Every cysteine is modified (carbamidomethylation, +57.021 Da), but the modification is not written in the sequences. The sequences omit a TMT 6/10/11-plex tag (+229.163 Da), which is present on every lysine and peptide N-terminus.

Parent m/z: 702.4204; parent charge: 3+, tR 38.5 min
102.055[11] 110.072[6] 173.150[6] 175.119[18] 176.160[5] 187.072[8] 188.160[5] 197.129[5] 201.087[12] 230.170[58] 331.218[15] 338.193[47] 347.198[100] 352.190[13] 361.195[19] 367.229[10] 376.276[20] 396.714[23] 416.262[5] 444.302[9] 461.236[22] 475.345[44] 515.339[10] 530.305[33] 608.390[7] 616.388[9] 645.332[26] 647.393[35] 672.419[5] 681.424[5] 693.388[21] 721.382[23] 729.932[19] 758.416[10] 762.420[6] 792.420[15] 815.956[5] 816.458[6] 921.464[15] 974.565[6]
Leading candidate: TLATIKEQN[Deamidated]GDVK, probability 0.99
Modifications: deamidation on N9
Formula: C84[13C]12H164N19[15N]3O29
Precursor mass error: +2.2 ppm
Protein match: 26S proteasome non-ATPase regulatory subunit 12 (Psmd12, Q9D8W5)
Location: 148-160
Organism: Mus musculus
Order not shown by the fragments: I5-E7, G10-D11
Ion assignments:
102.055 imm(E)
230.170 whole tag
331.218 b1
376.276 y1
444.302 b2
475.345 y2
515.339 b3
608.390 b7^2
616.388 b4
647.393 y4
672.419 b8^2
729.932 b9^2
762.420 y5
815.956 b11^2
816.458 b11^2 13C

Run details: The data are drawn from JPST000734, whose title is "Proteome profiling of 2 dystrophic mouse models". The sample is from Mus musculus. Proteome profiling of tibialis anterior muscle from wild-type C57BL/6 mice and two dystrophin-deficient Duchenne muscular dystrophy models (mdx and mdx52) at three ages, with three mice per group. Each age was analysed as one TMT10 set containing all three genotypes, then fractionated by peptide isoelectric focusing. The sample: strain: C57BL/6 background; material: tibialis anterior muscle; health: mixed: healthy and Duchenne muscular dystrophy models; time: 16 weeks of age; multiplexed genotypes: wild type, mdx, mdx52 (3 mice each); fraction: IEF fraction 53. For digestion, trypsin was used. These are HCD spectra acquired on Q Exactive.